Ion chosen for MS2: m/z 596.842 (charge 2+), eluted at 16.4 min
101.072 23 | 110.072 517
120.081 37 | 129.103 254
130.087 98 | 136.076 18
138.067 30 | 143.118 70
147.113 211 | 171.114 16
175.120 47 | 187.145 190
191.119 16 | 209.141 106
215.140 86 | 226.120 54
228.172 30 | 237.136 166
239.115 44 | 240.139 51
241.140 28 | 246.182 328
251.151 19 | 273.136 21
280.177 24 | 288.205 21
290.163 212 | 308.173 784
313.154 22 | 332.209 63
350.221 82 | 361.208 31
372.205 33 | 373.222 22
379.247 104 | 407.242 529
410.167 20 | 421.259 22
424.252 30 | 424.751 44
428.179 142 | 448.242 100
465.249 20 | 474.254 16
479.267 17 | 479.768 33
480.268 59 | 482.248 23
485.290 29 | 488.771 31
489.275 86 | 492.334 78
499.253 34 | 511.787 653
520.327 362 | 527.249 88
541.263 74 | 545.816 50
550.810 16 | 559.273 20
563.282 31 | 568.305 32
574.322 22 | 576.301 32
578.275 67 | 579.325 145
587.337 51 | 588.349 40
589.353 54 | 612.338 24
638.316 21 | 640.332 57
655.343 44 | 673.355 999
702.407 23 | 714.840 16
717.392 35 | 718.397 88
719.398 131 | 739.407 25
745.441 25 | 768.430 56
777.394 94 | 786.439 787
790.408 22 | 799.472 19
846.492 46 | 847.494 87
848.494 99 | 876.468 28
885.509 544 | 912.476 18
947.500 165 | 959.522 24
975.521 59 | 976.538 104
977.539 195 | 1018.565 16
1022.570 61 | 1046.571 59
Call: GLHVLPQSDVK - 99%
Elemental formula: C53H89N15O16
Monoisotopic mass: 1191.6612 Da
Share of listed intensity explained: 73%
Protein: Outer membrane protein assembly factor BamA (Dvul_0891, A0A0H3A6Z6)
Taxon: Nitratidesulfovibrio vulgaris
Peak identities: imm. Q at 101.07 | imm. H at 110.07 | y1-H2O at 129.10 | y1-NH3 at 130.09 | a2 at 143.12 | y1 at 147.11 | b2 at 171.11 | int HV-CO at 209.14 | int PQ at 226.12 | y2-H2O at 228.17 | int HV at 237.14 | y2 at 246.18 | int LH at 251.15 | a3 at 280.18 | b3-H2O at 290.16 | b3 at 308.17 | int PQS at 313.15 | int LHV at 350.22 | y3 at 361.21 | b7^2 at 373.22 | a4 at 379.25 | b4 at 407.24 | int PQSD at 428.18 | y4 at 448.24 | b9-H2O^2 at 465.25 | b9^2 at 474.25 | a5 at 492.33 | y9^2 at 511.79 | b5 at 520.33 | int PQSDV at 527.25 | y5-NH3 at 559.27 | y5 at 576.30 | y6-H2O at 655.34 | y6 at 673.36 | b7 at 745.44 | y7-H2O at 768.43 | y7 at 786.44 | y8 at 885.51 | b9 at 947.50 | y9 at 1022.57 | b10 at 1046.57

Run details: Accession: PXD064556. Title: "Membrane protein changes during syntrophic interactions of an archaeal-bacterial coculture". Species in the dataset: Nitratidesulfovibrio vulgaris str. Hildenborough and Methanococcus maripaludis S2. Experimental condition: material: whole cells; medium: CCMA medium, anaerobic, 37 °C; time: stationary phase. The peptides result from digestion with trypsin. Instrument and fragmentation method: Orbitrap Exploris 480, HCD.